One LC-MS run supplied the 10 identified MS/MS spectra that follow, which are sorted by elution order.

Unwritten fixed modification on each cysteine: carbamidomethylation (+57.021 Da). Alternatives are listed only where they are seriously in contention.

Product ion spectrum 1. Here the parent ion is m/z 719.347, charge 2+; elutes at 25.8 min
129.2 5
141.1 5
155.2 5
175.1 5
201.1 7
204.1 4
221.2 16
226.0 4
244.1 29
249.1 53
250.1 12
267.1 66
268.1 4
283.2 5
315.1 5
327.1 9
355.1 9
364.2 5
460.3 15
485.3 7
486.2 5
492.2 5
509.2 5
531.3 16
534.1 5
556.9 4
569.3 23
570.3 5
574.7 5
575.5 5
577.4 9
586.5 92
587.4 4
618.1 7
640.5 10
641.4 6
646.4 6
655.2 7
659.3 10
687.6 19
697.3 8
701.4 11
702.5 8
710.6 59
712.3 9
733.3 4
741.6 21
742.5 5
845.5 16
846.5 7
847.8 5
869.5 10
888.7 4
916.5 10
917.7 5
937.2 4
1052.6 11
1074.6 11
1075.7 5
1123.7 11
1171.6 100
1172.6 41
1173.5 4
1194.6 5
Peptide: EHPGTAWQAPTSR - 99%
Modified residues: none; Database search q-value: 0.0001; Protein match: Uncharacterized protein (BK022_03240, A0A1S1PB00)
Assigned peaks:
175.1,y1
244.1,y2-18
249.1,b2-18
267.1,b2
364.2,b3
460.3,y4
509.2,y9(2+)
531.3,y5
577.4,y11-18(2+)
586.5,y11(2+)
659.3,y6
710.6,parent-18(2+)
845.5,y7
846.5,y7 13C
916.5,y8
917.7,y8 13C
1074.6,y10
1075.7,y10 13C
1171.6,y11
1172.6,y11 13C

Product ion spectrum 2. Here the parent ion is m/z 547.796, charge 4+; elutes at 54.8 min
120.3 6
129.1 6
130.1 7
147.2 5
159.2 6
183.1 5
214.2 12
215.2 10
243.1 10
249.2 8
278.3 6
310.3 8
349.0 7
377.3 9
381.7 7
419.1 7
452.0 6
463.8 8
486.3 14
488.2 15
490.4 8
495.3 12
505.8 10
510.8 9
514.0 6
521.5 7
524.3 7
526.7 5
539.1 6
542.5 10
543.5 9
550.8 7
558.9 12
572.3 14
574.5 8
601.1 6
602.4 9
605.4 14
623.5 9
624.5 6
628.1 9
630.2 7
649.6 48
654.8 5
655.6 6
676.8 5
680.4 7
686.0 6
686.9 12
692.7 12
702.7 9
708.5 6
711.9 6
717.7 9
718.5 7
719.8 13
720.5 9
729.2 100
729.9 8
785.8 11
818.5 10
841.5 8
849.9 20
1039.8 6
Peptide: IETM(+15.99)QIPTDKIRDVIGTGGK - 99%
Modified residues: oxidation on M4; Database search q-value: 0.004; Protein match: Polyribonucleotide nucleotidyltransferase (pnp, A9W8P8)
Assigned peaks:
129.1,y1-18
130.1,y1-17
147.2,y1
243.1,b2
419.1,y5
452.0,y9(2+)
486.3,y14(3+)
572.3,y11(2+)
649.6,y18(3+)
680.4,y13(2+)
692.7,y19(3+)
729.2,y14(2+)
785.8,y15(2+)
849.9,y16(2+)

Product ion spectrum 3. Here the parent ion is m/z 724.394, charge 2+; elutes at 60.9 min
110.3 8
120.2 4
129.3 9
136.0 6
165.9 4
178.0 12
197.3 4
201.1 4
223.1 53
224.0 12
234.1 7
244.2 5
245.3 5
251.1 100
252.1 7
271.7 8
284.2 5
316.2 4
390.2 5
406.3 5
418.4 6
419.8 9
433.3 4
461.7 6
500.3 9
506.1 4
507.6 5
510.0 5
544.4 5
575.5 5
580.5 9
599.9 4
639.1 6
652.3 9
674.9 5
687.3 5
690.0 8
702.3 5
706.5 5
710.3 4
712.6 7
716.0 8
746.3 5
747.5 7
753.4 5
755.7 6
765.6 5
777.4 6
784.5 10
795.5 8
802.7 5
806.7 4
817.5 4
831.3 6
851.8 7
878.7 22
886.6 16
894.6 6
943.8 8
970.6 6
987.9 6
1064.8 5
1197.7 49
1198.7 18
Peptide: HLPITPDKILGED - 90%
Modified residues: none; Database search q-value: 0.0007
Assigned peaks:
223.1,a2
245.3,y2-18
251.1,b2
544.4,b5-18
886.6,y8
970.6,y9-17
1197.7,y11
1198.7,y11 13C

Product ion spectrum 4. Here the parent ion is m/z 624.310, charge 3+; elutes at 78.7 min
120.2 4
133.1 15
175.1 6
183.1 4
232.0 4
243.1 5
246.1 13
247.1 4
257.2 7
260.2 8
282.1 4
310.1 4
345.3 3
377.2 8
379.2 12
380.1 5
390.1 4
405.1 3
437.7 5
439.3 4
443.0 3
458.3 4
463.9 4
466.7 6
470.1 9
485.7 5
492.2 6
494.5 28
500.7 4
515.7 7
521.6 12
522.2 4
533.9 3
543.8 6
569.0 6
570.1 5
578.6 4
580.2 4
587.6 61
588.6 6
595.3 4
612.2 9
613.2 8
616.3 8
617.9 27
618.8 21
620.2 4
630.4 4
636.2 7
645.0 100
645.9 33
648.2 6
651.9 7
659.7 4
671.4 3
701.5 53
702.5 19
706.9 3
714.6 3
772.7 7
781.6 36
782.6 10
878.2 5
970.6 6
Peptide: (-17.03)-QVVCIDSVPERLDMAR - 99%
Modified residues: cyclisation to pyroglutamate on the N-terminus; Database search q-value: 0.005
Assigned peaks:
175.1,y1
183.1,a2
246.1,y2
310.1,b3
377.2,y3
470.1,b4
492.2,y4
494.5,y8(2+)
521.6,y13(3+)
543.8,y9(2+)
587.6,y10(2+) or y15(3+)
645.0,y11(2+)
701.5,y12(2+)
781.6,y13(2+)

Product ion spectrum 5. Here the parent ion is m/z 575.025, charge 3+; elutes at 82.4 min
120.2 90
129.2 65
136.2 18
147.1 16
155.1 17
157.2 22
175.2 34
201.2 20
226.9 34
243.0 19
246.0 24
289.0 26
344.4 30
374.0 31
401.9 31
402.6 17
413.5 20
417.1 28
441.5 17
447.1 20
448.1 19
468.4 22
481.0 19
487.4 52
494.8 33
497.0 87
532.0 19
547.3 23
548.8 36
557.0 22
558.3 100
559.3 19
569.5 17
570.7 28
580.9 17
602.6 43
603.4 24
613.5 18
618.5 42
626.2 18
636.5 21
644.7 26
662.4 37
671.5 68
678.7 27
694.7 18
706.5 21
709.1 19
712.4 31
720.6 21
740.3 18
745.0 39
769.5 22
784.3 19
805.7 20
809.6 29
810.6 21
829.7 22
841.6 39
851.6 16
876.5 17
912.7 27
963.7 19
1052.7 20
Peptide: VKNSLAVVAGLLALQAR - 99%
Modified residues: none; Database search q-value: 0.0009
Assigned peaks:
157.2,y1-18
175.2,y1
246.0,y2
374.0,y3
487.4,y4
558.3,y5
559.3,y5 13C
613.5,b6
671.5,y6
712.4,b7
841.6,y8
912.7,y9
1052.7,b11

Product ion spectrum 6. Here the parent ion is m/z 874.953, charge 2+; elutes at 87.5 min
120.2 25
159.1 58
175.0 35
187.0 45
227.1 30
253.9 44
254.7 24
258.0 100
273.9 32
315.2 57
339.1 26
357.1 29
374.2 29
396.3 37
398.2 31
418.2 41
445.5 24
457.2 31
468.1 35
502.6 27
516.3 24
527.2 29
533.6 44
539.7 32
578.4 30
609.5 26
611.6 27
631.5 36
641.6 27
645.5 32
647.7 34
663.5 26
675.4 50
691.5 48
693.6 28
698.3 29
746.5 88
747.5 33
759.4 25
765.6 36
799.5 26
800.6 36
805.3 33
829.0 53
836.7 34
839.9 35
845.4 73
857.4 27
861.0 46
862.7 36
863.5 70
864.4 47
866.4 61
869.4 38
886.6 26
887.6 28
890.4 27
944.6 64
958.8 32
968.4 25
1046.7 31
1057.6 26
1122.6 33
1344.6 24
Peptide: GTLFTGDIVVAGAEWGR - 99%
Modified residues: none; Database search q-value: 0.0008; Protein match: Translation initiation factor IF-2 (infB, A0A2N9AQR3)
Assigned peaks:
120.2,Imm-F
175.0,y1
418.2,y3
675.4,y6
746.5,y7
747.5,y7 13C
805.3,b8
845.4,y8
866.4,parent-18(2+)
886.6,b9-18
944.6,y9
1057.6,y10

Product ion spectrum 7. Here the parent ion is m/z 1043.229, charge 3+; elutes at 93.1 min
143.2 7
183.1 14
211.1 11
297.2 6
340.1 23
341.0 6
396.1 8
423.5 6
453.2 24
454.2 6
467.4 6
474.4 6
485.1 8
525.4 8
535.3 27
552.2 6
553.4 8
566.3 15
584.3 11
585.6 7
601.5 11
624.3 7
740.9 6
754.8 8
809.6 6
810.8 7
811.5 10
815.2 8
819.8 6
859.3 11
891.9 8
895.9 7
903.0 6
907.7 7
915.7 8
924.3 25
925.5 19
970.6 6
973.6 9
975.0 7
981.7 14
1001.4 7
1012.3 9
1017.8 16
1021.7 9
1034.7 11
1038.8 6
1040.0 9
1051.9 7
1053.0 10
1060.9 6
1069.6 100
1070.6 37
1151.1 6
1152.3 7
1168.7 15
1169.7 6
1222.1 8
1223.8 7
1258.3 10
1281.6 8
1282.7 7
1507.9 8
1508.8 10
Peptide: AVSGPTAPWDKIVGQPLEIVPLEEPAAASGK - 90%
Modified residues: none; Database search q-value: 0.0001; Protein match: Putative ABC-type Co2+ transport system, periplasmic component (Mchl_1473, B7KRY6)
Assigned peaks:
143.2,a2
297.2,b4-18
535.3,y11(2+)
566.3,b7-18
584.3,b7
601.5,y7
859.3,y9 or b17(2+)
924.3,b18(2+)
1069.6,y11
1070.6,y11 13C
1168.7,y12
1169.7,y12 13C
1223.8,b12
1507.9,b15
1508.8,b15 13C

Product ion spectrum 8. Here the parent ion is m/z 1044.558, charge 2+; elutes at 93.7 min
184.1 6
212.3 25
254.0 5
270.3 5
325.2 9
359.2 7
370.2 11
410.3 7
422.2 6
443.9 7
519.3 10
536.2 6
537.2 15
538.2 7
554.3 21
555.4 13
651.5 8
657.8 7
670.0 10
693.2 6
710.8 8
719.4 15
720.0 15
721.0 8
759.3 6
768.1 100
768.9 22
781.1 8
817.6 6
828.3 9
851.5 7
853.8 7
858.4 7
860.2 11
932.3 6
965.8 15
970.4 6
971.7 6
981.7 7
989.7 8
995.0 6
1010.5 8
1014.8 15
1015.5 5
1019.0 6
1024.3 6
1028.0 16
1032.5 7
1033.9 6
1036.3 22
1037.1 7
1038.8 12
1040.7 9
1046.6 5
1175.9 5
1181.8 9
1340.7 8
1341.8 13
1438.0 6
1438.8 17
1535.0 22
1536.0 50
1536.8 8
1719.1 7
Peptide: TGPNPSPPPSSIQALVADALR - 90%
Modified residues: none; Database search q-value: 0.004; Protein match: Phage holin family protein (BK022_06140, A0A1S1P319)
Assigned peaks:
270.3,y2-18
359.2,y3
370.2,b4
536.2,b6-18
537.2,b6-17
538.2,b6-17 13C
554.3,b6
651.5,b7
719.4,y14(2+)
768.1,y15(2+)
817.6,a9
828.3,b9-17 or y8
860.2,y17(2+)
965.8,y19(2+)
1340.7,y13
1438.0,y14
1535.0,y15
1719.1,y17

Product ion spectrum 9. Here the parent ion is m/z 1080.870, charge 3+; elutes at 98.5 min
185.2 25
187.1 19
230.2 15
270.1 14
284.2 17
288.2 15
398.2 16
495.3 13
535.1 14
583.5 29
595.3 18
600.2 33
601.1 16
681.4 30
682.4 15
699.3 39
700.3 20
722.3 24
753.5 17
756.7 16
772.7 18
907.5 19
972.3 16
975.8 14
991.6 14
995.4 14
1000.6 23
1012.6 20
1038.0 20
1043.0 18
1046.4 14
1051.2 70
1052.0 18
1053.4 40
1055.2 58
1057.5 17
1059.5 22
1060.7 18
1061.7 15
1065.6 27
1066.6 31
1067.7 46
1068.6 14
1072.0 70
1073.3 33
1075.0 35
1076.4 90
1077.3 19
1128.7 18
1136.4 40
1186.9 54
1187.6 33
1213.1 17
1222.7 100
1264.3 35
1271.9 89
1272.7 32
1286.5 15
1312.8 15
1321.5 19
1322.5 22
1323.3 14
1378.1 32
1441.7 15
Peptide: GETQALVVATLGTGEDEQFIDALEGTYKER - 99%
Modified residues: none; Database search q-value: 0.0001; Protein match: Polyribonucleotide nucleotidyltransferase (pnp, A9W8P8)
Assigned peaks:
187.1,b2
270.1,b3-18
288.2,b3
398.2,b4-18
595.3,y4
600.2,b6
601.1,b6 13C
699.3,b7
700.3,b7 13C
753.5,y6
907.5,y15(2+)
972.3,y16(2+)
991.6,y17-18(2+)
995.4,y8
1000.6,y17(2+)
1051.2,y18(2+)
1065.6,b11-18
1066.6,y9
1075.0,parent-18(3+)
1136.4,y20(2+)
1186.9,y21(2+)
1213.1,y22-18(2+)
1264.3,b25-18(2+)
1271.9,y23(2+)
1321.5,y24(2+)
1378.1,y25(2+)
1441.7,y12

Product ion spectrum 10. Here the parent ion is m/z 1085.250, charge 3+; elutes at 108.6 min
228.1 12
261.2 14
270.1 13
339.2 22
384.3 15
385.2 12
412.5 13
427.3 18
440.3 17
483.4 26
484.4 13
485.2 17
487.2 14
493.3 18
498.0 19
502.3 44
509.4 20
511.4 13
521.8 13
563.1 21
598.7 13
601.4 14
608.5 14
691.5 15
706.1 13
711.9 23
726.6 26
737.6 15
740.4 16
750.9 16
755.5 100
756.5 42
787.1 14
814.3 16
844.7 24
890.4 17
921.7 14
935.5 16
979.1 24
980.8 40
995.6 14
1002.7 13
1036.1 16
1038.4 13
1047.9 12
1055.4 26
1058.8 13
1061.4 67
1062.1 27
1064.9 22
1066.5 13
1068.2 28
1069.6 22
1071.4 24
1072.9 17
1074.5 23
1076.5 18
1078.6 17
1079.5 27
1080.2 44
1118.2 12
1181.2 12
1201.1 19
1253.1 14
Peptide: GIVNVTAAAVVEAQAAVPLQVAPEAEPGVGPLSE - 90%
Modified residues: none; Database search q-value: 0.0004
Assigned peaks:
270.1,b3
384.3,b4
427.3,y4-18
483.4,b5
502.3,y5
601.4,y6
726.6,b8
755.5,y8
756.5,y8 13C
995.6,b11
1079.5,parent-18(3+)

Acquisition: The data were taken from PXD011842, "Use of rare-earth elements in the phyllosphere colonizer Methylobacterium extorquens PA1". organism=Methylorubrum extorquens PA1. Sample details: strain: PA1; material: bacterial cells; setting: in planta (Arabidopsis thaliana phyllosphere). Proteins were digested with trypsin. Tandem mass spectra were obtained on Orbitrap Fusion by means of HCD fragmentation. Fragment masses are of low resolution, good to about 0.5 m/z.